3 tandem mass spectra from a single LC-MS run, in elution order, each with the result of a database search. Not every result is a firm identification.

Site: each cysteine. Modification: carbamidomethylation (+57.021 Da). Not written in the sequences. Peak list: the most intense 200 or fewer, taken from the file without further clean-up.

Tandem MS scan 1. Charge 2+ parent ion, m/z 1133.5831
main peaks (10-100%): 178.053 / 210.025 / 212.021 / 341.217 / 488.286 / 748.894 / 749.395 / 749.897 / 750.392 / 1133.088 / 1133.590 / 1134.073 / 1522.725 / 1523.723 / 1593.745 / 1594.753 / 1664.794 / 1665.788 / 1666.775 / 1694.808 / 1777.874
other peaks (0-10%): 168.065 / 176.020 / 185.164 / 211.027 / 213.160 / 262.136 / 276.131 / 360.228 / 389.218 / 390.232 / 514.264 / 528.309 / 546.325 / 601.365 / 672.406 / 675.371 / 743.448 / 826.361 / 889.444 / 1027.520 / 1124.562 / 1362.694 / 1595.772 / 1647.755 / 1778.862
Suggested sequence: VLQFIAACSGNQTTVEGVKDK via the M+1 peak 99%
Assigned peaks: [(262.136, "y2"), (390.232, "y3"), (546.325, "y5"), (675.371, "y6"), (1362.694, "y13"), (1522.725, "y14"), (1593.745, "y15"), (1664.794, "y16"), (1777.874, "y17"), (889.444, "y17^2+"), (213.160, "b2"), (341.217, "b3"), (488.286, "b4"), (601.365, "b5"), (672.406, "b6"), (743.448, "b7"), (528.309, "y5-H2O"), (1647.755, "y16-NH3"), (185.164, "a2"), (1124.562, "prec-NH3^2+"), (1133.088, "prec^2+"), (389.218, "int. LQF"), (1133.590, "prec^2+ isotope"), (1523.723, "y14 isotope"), (1594.753, "y15 isotope"), (1665.788, "y16 isotope"), (1778.862, "y17 isotope")]

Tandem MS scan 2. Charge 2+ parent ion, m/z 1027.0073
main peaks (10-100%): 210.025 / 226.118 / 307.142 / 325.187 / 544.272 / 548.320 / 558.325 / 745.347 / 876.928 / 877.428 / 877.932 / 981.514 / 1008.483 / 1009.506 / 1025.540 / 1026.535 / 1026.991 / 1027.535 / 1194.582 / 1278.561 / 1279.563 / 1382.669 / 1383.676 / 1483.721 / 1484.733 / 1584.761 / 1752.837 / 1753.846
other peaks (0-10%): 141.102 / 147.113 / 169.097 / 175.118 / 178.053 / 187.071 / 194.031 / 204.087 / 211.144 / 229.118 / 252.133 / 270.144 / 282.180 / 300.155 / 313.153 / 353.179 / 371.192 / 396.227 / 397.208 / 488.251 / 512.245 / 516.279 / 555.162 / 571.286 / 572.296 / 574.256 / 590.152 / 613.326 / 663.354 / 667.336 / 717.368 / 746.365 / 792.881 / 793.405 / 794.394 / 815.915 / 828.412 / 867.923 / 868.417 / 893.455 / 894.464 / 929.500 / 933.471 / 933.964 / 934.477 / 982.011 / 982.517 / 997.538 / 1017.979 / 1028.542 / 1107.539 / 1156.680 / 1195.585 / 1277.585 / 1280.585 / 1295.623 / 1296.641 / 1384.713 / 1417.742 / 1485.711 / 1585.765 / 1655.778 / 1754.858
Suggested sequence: GELPATTSTSVDVMDKLCK via the M+1 peak 99%
Assigned peaks: [(147.113, "y1"), (307.142, "y2"), (548.320, "y4"), (663.354, "y5"), (794.394, "y6"), (893.455, "y7"), (1008.483, "y8"), (1107.539, "y9"), (1194.582, "y10"), (1295.623, "y11"), (1382.669, "y12"), (1483.721, "y13"), (1584.761, "y14"), (792.881, "y14^2+"), (1655.778, "y15"), (828.412, "y15^2+"), (1752.837, "y16"), (876.928, "y16^2+"), (933.471, "y17^2+"), (187.071, "b2"), (300.155, "b3"), (397.208, "b4"), (867.923, "y16-H2O^2+"), (868.417, "y16-NH3^2+"), (1017.979, "prec-NH3^2+"), (141.102, "int. PA-CO"), (169.097, "int. PA"), (211.144, "int. LP"), (252.133, "int. PAT-H2O"), (270.144, "int. PAT"), (282.180, "int. LPA"), (371.192, "int. PATT"), (488.251, "int. MDKL"), (877.428, "y16^2+ isotope"), (877.932, "y16^2+ 2nd isotope"), (894.464, "y7 isotope"), (933.964, "y17^2+ isotope"), (1195.585, "y10 isotope"), (1383.676, "y12 isotope"), (1484.733, "y13 isotope"), (1585.765, "y14 isotope"), (1753.846, "y16 isotope"), (1754.858, "y16 2nd isotope")]

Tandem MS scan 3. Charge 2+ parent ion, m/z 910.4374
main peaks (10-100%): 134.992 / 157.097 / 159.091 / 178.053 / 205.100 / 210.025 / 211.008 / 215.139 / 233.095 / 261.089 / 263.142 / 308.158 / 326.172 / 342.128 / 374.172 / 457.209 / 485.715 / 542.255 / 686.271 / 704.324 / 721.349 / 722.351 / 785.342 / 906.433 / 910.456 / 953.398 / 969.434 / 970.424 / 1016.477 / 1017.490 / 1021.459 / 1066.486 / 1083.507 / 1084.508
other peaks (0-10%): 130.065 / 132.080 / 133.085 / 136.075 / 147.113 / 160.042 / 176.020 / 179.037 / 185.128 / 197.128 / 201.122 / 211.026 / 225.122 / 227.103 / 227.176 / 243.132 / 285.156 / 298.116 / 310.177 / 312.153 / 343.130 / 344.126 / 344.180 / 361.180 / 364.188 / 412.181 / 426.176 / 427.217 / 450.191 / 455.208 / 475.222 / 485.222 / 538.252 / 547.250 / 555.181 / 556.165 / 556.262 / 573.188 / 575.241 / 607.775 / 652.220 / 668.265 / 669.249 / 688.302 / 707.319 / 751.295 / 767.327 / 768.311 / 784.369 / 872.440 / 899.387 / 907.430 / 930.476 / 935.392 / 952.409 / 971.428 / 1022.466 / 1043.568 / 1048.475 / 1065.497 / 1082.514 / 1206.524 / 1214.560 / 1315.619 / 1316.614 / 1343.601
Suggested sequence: NN[Deamidated]NNDIVNAIMELTML 35% or NNN[Deamidated]NDIVNAIMELTML 30% or N[Deamidated]NNNDIVNAIMELTML 15% or NNNN[Deamidated]DIVNAIMELTML 5%
The site of the modification is ambiguous.
Assigned peaks (best match): [(263.142, "y2"), (364.188, "y3"), (344.126, "b3"), (573.188, "b5"), (686.271, "b6"), (785.342, "b7"), (899.387, "b8"), (970.424, "b9"), (1083.507, "b10"), (1214.560, "b11"), (1343.601, "b12"), (555.181, "b5-H2O"), (556.165, "b5-NH3"), (668.265, "b6-H2O"), (669.249, "b6-NH3"), (767.327, "b7-H2O"), (768.311, "b7-NH3"), (952.409, "b9-H2O"), (953.398, "b9-NH3"), (1065.497, "b10-H2O"), (1066.486, "b10-NH3"), (285.156, "int. VNA"), (326.172, "int. ELT-H2O"), (344.180, "int. ELT"), (374.172, "int. IME"), (475.222, "int. MELT"), (971.428, "b9 isotope"), (1084.508, "b10 isotope")]

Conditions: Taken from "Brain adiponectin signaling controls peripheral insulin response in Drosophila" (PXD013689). The sample was obtained from Drosophila melanogaster. Co-immunoprecipitation mass spectrometry was used to find endogenous interactors of the Drosophila adiponectin receptor (AdipoR). Myc-tagged AdipoR was pulled down with anti-Myc beads from larvae that express it ubiquitously. Wild-type larvae and larvae expressing an unrelated Myc-tagged seven-pass membrane protein (Smo-myc) served as negative controls, and co-expression with human adiponectin served as a positive control, each in triplicate. Anti-Myc µMACS immunoprecipitation from whole larval lysate, SDS elution, trypsin digestion, nanoLC-MS/MS on EASY-nLC 1000 with Q Exactive Plus; Mascot/Proline identification, spectral-count quantification with an edgeR negative-binomial test. Experimental condition: material: whole larvae lysate; extract: anti-Myc immunoprecipitation. The protein sample was treated with trypsin for digestion.